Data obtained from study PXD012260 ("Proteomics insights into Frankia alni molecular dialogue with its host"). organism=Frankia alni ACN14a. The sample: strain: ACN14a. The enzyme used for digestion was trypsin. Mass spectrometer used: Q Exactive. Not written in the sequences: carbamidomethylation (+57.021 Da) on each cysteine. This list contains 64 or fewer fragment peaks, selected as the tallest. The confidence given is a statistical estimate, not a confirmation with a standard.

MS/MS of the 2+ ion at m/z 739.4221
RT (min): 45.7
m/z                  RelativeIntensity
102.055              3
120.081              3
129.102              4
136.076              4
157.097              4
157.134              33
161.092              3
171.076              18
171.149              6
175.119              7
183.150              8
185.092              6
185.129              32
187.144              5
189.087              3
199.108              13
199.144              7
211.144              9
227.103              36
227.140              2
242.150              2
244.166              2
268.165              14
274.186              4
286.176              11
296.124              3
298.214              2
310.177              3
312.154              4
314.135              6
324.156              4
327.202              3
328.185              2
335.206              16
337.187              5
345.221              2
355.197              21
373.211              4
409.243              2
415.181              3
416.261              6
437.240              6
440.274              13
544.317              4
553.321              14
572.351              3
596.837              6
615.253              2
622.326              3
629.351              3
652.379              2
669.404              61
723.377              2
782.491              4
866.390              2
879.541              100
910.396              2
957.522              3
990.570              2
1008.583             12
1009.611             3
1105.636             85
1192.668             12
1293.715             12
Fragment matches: y9 at 879.541, y11 at 1105.636, y7 at 669.404, PE internal at 227.103, a2 at 157.134, b2 at 185.129, b4-H2O at 355.197, TS-H2O internal at 171.076, y7^2+ at 335.206, b3-H2O at 268.165, y11^2+ at 553.321, PE-CO internal at 199.108, y9^2+ at 440.274, y13 at 1293.715, y10 at 1008.583, y12 at 1192.668, b3 at 286.176, PL internal at 211.144, PL-CO internal at 183.150, y1 at 175.119, PEPL internal at 437.240, SPE internal at 314.135, SP internal at 185.092, y12^2+ at 596.837, y4 at 416.261, GV-CO internal at 129.102, y8 at 782.491, PEP internal at 324.156, y2 at 274.186, GV internal at 157.097, b4 at 373.211, y11-H2O^2+ at 544.317, TS-CO internal at 161.092, TSPE internal at 415.181, y6 at 572.351, SPE-H2O internal at 296.124, TS internal at 189.087, immonium E at 102.055, y3 at 345.221, y10-H2O at 990.570, y7-NH3 at 652.379, VAA internal at 242.150
Matches:
1) AITSPEPLPGVAAVR (99%)
Elemental formula: C66H112N18O20 | Matched intensity: 89% | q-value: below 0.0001 | Protein match: Trehalose 6-phosphate phosphatase (otsB, Q0RB68) | Observed mass: 1476.830 Da | Order not shown by the fragments: A1-I2, G10-V11